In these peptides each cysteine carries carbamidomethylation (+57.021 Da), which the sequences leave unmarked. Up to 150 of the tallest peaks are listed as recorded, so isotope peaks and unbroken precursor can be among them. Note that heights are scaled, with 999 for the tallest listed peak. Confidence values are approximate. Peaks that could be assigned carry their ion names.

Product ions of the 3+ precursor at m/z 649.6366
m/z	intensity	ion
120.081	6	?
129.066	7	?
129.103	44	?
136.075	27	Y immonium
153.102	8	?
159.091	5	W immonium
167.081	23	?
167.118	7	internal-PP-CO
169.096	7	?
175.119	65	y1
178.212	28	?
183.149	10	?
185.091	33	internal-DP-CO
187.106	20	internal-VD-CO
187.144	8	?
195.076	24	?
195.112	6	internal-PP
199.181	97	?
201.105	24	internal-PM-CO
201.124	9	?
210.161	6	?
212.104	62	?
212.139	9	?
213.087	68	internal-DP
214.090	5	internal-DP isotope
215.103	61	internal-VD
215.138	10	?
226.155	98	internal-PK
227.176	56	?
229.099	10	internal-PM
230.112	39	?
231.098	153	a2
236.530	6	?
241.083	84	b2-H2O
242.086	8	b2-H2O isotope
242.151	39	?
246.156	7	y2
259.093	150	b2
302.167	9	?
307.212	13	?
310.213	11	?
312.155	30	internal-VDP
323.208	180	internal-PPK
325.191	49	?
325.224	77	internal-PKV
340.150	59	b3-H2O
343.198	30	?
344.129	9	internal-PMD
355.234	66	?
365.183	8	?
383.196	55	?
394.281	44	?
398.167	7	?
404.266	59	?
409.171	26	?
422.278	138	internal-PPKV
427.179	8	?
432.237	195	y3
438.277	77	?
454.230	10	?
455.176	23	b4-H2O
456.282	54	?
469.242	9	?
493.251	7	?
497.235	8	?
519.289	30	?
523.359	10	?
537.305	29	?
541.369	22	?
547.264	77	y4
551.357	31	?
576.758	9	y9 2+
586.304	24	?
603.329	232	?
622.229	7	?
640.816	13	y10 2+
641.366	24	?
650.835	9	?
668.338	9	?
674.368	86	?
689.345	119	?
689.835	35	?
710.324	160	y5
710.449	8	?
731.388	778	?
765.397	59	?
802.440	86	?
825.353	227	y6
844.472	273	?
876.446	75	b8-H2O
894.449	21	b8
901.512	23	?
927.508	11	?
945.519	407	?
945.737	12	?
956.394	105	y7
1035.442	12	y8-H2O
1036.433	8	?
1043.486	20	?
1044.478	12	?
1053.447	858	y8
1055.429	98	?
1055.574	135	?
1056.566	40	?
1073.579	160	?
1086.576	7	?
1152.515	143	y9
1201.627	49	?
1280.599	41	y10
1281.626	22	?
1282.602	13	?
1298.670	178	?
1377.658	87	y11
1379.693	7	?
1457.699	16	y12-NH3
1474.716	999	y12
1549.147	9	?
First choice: EEVDPPKVPMDYDWAR
Reliability: 0.99
Formula: C87H127N21O28S
Error: -0.0 ppm
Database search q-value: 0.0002
Source protein: ATP-citrate synthase (LOC113505697, A0A7E5WTZ2)
Species: Trichoplusia ni
Neutral mass: 1945.888 Da
Stretches of unproven order: V3-D4

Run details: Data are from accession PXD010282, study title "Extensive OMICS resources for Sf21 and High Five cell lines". Species in the dataset: Spodoptera frugiperda and Trichoplusia ni. Sample conditions: strain: High Five; material: cells; extract: tryptic peptides, high pH reversed-phase prefractionated; method: MaxQuant Andromeda peak list, HCD FTMS. The proteins were cleaved with trypsin. Where isotope peaks gave a fragment's charge, it was converted to its singly charged m/z.